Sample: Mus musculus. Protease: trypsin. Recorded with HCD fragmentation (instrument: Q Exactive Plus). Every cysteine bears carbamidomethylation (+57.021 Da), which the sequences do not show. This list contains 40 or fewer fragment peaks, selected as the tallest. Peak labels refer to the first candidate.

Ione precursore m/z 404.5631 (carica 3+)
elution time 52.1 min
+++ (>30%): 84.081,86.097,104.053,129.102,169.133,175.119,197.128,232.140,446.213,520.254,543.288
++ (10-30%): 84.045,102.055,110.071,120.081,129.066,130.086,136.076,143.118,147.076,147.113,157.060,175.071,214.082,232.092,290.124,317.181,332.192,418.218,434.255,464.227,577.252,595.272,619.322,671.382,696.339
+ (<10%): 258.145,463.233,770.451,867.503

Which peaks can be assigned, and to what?
mz,ion
175.12,y1+ +R
232.14,y2+ +G
543.29,y5+ +PVN(deam)
671.38,y6+ +K
770.45,y7+ +V
867.50,y8+ +P
434.26,y8++
175.07,b2+ +SS
232.09,b3+ +G
157.06,b2-H2O+
214.08,b3-H2O+
147.08,a2+
258.15,int SGI
84.08,imm(K-NH3)
86.10,imm(L/I)

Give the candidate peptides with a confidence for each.
SSGIPVKPVN(deam)GR (98%)

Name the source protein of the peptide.
Neuron navigator 1 (Nav1, Q8CH77), residues 637 to 648.

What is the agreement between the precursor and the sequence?
The computed m/z is 404.5629; the error is therefore +0.4 ppm.

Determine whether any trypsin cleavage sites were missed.
There are none.